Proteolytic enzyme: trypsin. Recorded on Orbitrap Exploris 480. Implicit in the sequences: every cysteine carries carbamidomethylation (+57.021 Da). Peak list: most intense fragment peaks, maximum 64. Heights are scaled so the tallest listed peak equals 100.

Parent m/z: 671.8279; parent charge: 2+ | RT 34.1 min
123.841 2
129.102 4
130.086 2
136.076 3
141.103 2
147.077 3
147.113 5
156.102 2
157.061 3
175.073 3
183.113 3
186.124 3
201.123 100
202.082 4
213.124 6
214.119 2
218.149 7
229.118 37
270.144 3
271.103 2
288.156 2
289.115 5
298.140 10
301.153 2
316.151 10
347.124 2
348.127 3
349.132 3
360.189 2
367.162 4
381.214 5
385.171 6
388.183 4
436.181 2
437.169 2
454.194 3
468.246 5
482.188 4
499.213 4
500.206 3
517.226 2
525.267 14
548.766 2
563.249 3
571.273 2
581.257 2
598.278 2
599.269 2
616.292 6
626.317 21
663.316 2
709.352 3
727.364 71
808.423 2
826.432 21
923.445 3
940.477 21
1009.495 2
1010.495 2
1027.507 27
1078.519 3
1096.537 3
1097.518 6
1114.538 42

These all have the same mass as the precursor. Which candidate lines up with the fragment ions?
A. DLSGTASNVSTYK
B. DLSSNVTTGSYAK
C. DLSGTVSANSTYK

(B)
Matched b and y ions by option: 5 for A, 15 for B and 5 for C.

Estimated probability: 99%
Interpreted peaks: [(129.102, "y1-H2O"), (130.086, "y1-NH3"), (136.076, "Y immonium"), (147.077, "internal-SS-CO"), (147.113, "y1"), (157.061, "internal-SS-H2O"), (175.073, "internal-SS"), (186.124, "internal-NV-CO"), (201.123, "a2"), (202.082, "internal-SN"), (214.119, "internal-NV"), (218.149, "y2"), (229.118, "b2"), (271.103, "internal-SSN-H2O"), (288.156, "a3"), (289.115, "internal-SSN"), (298.140, "b3-H2O"), (301.153, "internal-SNV"), (316.151, "b3"), (381.214, "y3"), (385.171, "b4-H2O"), (388.183, "internal-SSNV"), (468.246, "y4"), (499.213, "b5-H2O"), (517.226, "b5"), (525.267, "y5"), (548.766, "y11-H2O 2+"), (598.278, "b6-H2O"), (599.269, "b6-NH3"), (616.292, "b6"), (626.317, "y6"), (663.316, "parent-NH3 2+"), (709.352, "y7-H2O"), (727.364, "y7"), (808.423, "y8-H2O"), (826.432, "y8"), (923.445, "y9-NH3"), (940.477, "y9"), (1009.495, "y10-H2O"), (1010.495, "y10-H2O isotope"), (1027.507, "y10"), (1096.537, "y11-H2O"), (1097.518, "y11-NH3"), (1114.538, "y11")]